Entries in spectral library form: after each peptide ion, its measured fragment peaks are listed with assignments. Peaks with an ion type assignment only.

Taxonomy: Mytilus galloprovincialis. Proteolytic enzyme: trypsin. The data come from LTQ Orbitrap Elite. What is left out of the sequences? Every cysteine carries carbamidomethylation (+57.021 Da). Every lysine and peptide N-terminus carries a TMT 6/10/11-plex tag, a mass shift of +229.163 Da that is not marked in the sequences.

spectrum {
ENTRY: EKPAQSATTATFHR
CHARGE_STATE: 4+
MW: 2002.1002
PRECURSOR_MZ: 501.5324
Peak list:
  101.071 ... 16 <imm. Q>
  110.071 ... 43 <imm. H>
  120.081 ... 9 <imm. F>
  158.093 ... 12 <y1-NH3>
  175.119 ... 43 <y1>
  230.170 ... 100 <tag ion>
  295.151 ... 16 <y2-NH3>
  312.178 ... 13 <y2>
  331.218 ... 13 <a1>
  359.213 ... 12 <b1>
  459.247 ... 22 <y3>
  506.812 ... 5 <b5++>
  550.329 ... 9 <b6++>
  560.293 ... 46 <y4>
  631.331 ... 56 <y5>
  636.371 ... 6 <b8++>
  732.381 ... 36 <y6>
  833.429 ... 26 <y7>
  991.493 ... 11 <y9>
}
How sure: secure

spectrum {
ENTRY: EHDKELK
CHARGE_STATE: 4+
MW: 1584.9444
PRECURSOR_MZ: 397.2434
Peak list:
  102.055 ... 4 <imm. E>
  110.071 ... 43 <imm. H>
  230.170 ... 100 <tag ion>
  248.640 ... 5 <b2++>
  306.153 ... 3 <b3++>
  331.218 ... 9 <a1>
  359.213 ... 42 <b1>
  359.249 ... 2 <y1-NH3>
  376.276 ... 63 <y1>
  468.276 ... 3 <a2>
  471.348 ... 1 <y2-H2O>
  489.360 ... 23 <y2>
  496.271 ... 12 <b2>
  536.842 ... 1 <y5-H2O++>
  545.846 ... 1 <y5++>
  549.302 ... 3 <b5++>
  600.392 ... 8 <y3-H2O>
  602.334 ... 4 <internal-DKE>
  611.299 ... 9 <b3>
  618.402 ... 12 <y3>
}
How sure: secure